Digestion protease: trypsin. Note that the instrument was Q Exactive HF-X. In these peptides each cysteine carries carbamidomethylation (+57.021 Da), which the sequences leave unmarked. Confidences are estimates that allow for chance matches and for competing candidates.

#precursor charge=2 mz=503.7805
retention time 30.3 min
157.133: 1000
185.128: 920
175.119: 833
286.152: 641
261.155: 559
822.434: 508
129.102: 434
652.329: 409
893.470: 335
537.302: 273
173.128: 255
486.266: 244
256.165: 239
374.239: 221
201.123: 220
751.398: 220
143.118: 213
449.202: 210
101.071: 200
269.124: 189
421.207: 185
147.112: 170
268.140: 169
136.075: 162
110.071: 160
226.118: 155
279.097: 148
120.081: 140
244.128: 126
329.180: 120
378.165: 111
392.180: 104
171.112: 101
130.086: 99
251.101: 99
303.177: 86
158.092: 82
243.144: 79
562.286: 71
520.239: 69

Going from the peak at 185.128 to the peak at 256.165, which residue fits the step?
The gap is 71.037, which matches alanine (A), residue mass 71.037.

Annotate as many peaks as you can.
{"y1 +K": 147.112, "y2 +N": 261.155, "y3 +I": 374.239, "y4 +Y": 537.302, "y5 +D": 652.329, "y6 +V": 751.398, "y7 +A": 822.434, "y8 +A": 893.470, "b2 +LA": 185.128, "b3 +A": 256.165, "y1-H2O": 129.102, "y1-NH3": 130.086, "y2-H2O": 243.144, "y2-NH3": 244.128, "a2": 157.133, "AV-CO internal": 143.118, "AV internal": 171.112, "DY-CO internal": 251.101, "DY internal": 279.097, "VDY internal": 378.165, "DYI internal": 392.180, "AVDY internal": 449.202, "Y immonium": 136.075}

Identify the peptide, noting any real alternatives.
LAAVDYINK
Confidence in the match: 0.99

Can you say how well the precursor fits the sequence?
Against the calculated m/z of 503.7820, the error is -3.0 ppm.

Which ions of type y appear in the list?
y1, y2, y3, y4, y5, y6, y7 and y8.

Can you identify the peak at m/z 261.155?
The ion observed at m/z 261.155 is y2. It represents the last 2 residues (NK), charge 1+.